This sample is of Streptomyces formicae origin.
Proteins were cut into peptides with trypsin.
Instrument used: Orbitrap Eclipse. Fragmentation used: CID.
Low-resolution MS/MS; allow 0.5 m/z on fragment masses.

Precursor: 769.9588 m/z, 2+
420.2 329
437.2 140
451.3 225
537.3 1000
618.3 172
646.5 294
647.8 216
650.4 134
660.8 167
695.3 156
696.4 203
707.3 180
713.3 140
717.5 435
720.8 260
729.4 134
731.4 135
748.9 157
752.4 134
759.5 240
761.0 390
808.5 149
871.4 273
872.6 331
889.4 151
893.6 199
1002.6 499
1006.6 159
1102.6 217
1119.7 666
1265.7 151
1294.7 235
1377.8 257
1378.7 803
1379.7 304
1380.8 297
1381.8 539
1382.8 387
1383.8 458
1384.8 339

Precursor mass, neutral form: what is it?
Using (m/z − 1.00728) × 2, the mass is 1537.903 Da.

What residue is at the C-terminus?
R = arginine.

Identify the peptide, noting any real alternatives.
[+304.2071]-DLLLITEYVR (prob. 99%)

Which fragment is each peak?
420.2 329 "b(1)"
437.2 140 "y(3)"
451.3 225 "unassigned"
537.3 1000 "unassigned"
618.3 172 "a(3)"
646.5 294 "b(3)"
647.8 216 "unassigned"
650.4 134 "unassigned"
660.8 167 "unassigned"
695.3 156 "unassigned"
696.4 203 "unassigned"
707.3 180 "unassigned"
713.3 140 "unassigned"
717.5 435 "unassigned"
720.8 260 "unassigned"
729.4 134 "unassigned"
731.4 135 "a(4)"
748.9 157 "unassigned"
752.4 134 "unassigned"
759.5 240 "b(4)"
761.0 390 "precursor-18(2+)"
808.5 149 "unassigned"
871.4 273 "unassigned"
872.6 331 "b(5)"
889.4 151 "unassigned"
893.6 199 "y(7)"
1002.6 499 "unassigned"
1006.6 159 "y(8)"
1102.6 217 "b(7)"
1119.7 666 "y(9)"
1265.7 151 "b(8)"
1294.7 235 "unassigned"
1377.8 257 "unassigned"
1378.7 803 "unassigned"
1379.7 304 "unassigned"
1380.8 297 "unassigned"
1381.8 539 "unassigned"
1382.8 387 "unassigned"
1383.8 458 "unassigned"
1384.8 339 "unassigned"

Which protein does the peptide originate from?
DUF6314 domain-containing protein (KY5_1379, A0A291Q4G7), residues 153 to 162.

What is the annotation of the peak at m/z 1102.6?
Ion b(7) is the peak at m/z 1102.6: the first 7 residues (DLLLITE), charge 1+.